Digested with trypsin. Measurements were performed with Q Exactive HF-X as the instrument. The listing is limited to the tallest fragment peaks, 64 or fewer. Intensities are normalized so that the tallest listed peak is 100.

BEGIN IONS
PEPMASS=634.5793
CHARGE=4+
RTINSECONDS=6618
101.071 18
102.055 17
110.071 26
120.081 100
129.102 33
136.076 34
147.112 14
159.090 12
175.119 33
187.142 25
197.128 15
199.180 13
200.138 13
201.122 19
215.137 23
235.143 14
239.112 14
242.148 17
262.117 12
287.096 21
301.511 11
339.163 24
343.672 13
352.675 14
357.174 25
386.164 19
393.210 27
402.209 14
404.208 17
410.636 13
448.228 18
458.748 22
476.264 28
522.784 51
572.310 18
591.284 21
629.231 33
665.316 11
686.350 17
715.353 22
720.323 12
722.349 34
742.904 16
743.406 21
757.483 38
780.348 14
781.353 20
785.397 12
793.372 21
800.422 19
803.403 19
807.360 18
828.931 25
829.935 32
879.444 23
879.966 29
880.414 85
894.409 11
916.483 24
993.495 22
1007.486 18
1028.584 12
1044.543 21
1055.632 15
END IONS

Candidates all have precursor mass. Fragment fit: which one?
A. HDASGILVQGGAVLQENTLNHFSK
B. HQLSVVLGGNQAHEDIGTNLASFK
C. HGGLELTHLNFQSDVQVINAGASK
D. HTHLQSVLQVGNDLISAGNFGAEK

D fits best. Series b and y, matched ions: 1 for A, 1 for B, 1 for C and 17 for D.

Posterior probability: 99%
Ions assigned: 147.112 is y(1); 404.208 is y(4); 665.316 is y(6); 722.349 is y(7); 793.372 is y(8); 880.414 is y(9); 993.495 is y(10); 239.112 is b(2); 352.675 is b(6)++; 803.403 is b(7); 402.209 is b(7)++; 916.483 is b(8); 458.748 is b(8)++; 1044.543 is b(9); 522.784 is b(9)++; 572.310 is b(10)++; 715.353 is b(13)++; 129.102 is y(1)-H2O; 343.672 is b(6)-H2O++; 785.397 is b(7)-H2O; 393.210 is b(7)-H2O++; 201.122 is internal-IS; 242.148 is internal-LQ; 262.117 is internal-NF; 287.096 is internal-GND; 386.164 is internal-VGND; 101.071 is imm. Q; 102.055 is imm. E; 110.071 is imm. H; 120.081 is imm. F
Likely co-fragmented peptide: HTTC[+57.0215]EFTGDILRVPVSEDMLGR (4+, m/z 634.06): 591.284 is y(5); 629.231 is b(5); 720.323 is y(6); 807.360 is y(7)